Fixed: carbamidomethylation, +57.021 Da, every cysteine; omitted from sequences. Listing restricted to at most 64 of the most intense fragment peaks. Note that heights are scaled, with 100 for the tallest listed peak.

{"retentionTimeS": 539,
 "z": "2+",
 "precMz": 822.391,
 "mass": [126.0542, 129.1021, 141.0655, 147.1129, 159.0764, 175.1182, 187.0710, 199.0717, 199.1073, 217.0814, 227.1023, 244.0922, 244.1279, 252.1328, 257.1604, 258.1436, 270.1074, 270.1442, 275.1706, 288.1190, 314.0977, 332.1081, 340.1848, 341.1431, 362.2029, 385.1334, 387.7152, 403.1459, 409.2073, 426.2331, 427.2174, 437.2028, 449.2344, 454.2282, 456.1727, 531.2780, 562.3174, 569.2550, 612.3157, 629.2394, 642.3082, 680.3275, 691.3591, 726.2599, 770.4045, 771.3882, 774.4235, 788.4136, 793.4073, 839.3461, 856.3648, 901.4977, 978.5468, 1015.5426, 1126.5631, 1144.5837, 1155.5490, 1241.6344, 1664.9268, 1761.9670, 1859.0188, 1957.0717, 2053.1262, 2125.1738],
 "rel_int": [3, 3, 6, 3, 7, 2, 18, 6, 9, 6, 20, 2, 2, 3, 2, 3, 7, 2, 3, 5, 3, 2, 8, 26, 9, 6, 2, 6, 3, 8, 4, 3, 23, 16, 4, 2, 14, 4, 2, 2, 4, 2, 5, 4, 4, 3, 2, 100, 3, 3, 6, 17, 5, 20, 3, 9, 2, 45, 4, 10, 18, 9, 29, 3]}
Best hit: ADTDPENLPEISSQK, probability 99%
Mods: none | Molecular formula: C68H110N18O29 | Monoisotopic mass: 1642.7686 Da | Share of listed intensity explained: 78% | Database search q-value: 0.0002 | Observed mass: 1642.767 Da
Matched peaks:
y1 +K: 147.11
y2 +Q: 275.17
y3 +S: 362.20
y4 +S: 449.23
y5 +I: 562.32
y6 +E: 691.36
y7 +P: 788.41
y8 +L: 901.50
y9 +N: 1015.54
y10 +E: 1144.58
y11 +P: 1241.63
b2 +AD: 187.07
b3 +T: 288.12
b4 +D: 403.15
b6 +PE: 629.24
b8 +NL: 856.36
y1-18: 129.10
y2-18: 257.16
y2-17: 258.14
y7-18: 770.40
y7-17: 771.39
y10-18: 1126.56
y11-18^2: 612.32
b3-18: 270.11
b4-18: 385.13
b7-17: 726.26
b8-17: 839.35
a2: 159.08
int. DT-18: 199.07
int. PE-28: 199.11
int. DT: 217.08
int. PE: 227.10
int. EN: 244.09
int. DTD-18: 314.10
int. DTD: 332.11
int. LPE: 340.18
int. PEN: 341.14
int. PEIS: 427.22
int. PENL: 454.23
int. DPEN: 456.17
int. PEISSQ: 642.31
int. PENLPE: 680.33

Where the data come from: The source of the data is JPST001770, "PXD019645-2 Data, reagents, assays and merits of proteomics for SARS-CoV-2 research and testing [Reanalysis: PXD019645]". Proteins were cut into peptides with trypsin. Instrument = Orbitrap Fusion Lumos.